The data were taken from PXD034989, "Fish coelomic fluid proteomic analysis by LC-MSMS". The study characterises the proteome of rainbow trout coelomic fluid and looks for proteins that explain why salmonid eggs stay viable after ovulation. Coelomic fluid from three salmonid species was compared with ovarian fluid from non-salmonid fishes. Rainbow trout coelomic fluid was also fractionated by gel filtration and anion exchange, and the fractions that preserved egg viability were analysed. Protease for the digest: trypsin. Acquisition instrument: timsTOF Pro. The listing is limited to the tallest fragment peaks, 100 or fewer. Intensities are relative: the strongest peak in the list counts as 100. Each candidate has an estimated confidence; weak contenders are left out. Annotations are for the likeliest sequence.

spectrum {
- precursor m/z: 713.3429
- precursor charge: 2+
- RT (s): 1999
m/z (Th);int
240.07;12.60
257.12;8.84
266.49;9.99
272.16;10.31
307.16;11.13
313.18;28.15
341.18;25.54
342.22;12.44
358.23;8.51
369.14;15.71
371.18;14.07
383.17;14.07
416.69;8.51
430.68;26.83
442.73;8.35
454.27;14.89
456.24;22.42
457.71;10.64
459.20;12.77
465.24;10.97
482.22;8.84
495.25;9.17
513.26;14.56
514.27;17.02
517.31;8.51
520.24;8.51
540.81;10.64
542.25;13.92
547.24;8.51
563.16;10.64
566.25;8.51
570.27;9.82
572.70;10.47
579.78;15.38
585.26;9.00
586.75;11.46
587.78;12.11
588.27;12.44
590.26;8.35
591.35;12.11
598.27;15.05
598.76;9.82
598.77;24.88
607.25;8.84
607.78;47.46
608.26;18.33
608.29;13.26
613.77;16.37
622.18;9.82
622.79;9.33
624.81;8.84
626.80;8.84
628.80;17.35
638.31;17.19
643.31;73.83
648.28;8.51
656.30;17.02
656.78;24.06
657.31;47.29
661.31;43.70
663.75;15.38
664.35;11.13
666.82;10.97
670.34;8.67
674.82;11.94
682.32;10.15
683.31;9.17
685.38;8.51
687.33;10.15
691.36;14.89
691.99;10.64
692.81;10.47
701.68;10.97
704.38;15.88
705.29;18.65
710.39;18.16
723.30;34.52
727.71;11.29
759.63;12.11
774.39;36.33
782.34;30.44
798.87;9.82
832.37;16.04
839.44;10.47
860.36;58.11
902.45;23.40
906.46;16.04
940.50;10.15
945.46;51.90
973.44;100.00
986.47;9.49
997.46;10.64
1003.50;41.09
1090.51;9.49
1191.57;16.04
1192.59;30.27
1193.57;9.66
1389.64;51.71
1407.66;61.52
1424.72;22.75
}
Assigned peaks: 514.27 y(5); 661.31 y(6); 774.39 y(7); 902.45 y(8); 1003.50 y(9); 1191.57 y(11); 710.39 y(7)-CH4SO; 986.47 y(9)-NH3; 587.78 y(11)-NH3++; 1090.51 b(11)-CH4SO
Putative peptide: SFSTTQLM(ox)GNAPR
Reliability: strong, 90%
Modified residues: oxidation on M8
Calculated monoisotopic mass: 1424.6718 Da
Mass error: -0.4 ppm
Share of listed intensity explained: 12%
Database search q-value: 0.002
Neutral mass: 1424.671 Da
Order taken from the database: S1-F2, S3-T4, G9-R13